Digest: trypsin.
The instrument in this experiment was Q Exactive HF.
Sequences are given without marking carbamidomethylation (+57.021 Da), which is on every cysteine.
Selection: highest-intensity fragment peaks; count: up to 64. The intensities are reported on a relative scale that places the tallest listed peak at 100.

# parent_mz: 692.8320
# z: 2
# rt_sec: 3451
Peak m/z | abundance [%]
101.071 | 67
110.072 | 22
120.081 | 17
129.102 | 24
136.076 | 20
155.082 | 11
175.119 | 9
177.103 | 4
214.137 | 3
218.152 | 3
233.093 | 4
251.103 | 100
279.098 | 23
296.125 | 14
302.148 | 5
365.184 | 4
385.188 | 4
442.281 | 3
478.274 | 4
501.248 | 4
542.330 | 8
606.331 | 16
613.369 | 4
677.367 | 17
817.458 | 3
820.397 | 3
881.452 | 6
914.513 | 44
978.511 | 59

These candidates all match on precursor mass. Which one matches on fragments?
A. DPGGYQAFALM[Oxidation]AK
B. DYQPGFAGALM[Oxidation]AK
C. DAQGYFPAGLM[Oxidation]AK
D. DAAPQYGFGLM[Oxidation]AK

B, namely DYQPGFAGALM[Oxidation]AK.

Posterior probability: 99%
Fragment ions:
101.071 Q immonium
120.081 F immonium
129.102 y1-H2O
136.076 Y immonium
155.082 internal PG
218.152 y2
251.103 a2
279.098 b2
302.148 internal PGF
365.184 y3
478.274 y4
501.248 internal PGFAGA
542.330 y6-CH4SO
606.331 y6
613.369 y7-CH4SO
677.367 y7
817.458 y9-CH4SO
881.452 y9
914.513 y10-CH4SO
978.511 y10